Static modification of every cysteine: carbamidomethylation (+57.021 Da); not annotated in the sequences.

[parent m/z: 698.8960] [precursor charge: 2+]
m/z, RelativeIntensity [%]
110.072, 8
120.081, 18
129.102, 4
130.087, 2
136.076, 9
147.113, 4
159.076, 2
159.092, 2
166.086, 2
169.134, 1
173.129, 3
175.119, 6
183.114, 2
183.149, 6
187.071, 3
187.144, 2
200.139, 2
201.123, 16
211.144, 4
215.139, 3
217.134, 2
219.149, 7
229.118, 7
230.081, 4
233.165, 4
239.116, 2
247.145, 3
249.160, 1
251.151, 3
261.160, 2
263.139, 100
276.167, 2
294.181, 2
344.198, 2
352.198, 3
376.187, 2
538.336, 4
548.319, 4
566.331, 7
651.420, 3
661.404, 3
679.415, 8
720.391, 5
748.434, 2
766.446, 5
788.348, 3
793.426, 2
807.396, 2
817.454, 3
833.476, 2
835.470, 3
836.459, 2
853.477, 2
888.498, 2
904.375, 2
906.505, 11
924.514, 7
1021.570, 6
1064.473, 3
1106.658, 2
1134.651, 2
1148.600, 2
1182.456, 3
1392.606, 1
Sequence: LTLTHLSSAPIPF (very high)
Modifications: none; Error: +0.9 ppm; Cleavages seen: 9 of 12; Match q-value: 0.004; Precursor neutral mass: 1395.777 Da; Order not fixed by the main ion series: L1-T2, L3-H5
Explained peaks: 166.086 -> y1 | 263.139 -> y2 | 215.139 -> b2 | 566.331 -> b5 | 679.415 -> b6 | 766.446 -> b7 | 853.477 -> b8 | 924.514 -> b9 | 1021.570 -> b10 | 1134.651 -> b11 | 548.319 -> b5-H2O | 661.404 -> b6-H2O | 748.434 -> b7-H2O | 835.470 -> b8-H2O | 906.505 -> b9-H2O | 187.144 -> a2 | 538.336 -> a5 | 651.420 -> a6 | 1106.658 -> a11 | 159.076 -> internal-SA | 173.129 -> internal-LS-CO | 183.114 -> internal-LS-H2O | 183.149 -> internal-PI-CO | 201.123 -> internal-LS | 211.144 -> internal-PI | 239.116 -> internal-TH | 251.151 -> internal-HL | 352.198 -> internal-LTH | 110.072 -> imm(H) | 120.081 -> imm(F)

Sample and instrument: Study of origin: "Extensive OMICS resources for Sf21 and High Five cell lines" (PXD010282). The study covers Spodoptera frugiperda and Trichoplusia ni. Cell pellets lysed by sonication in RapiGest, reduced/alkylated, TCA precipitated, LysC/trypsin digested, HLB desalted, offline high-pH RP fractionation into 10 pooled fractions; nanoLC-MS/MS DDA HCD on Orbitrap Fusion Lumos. Proteins were proteolysed with trypsin. Charge deconvolution was applied to those fragments whose charge was readable.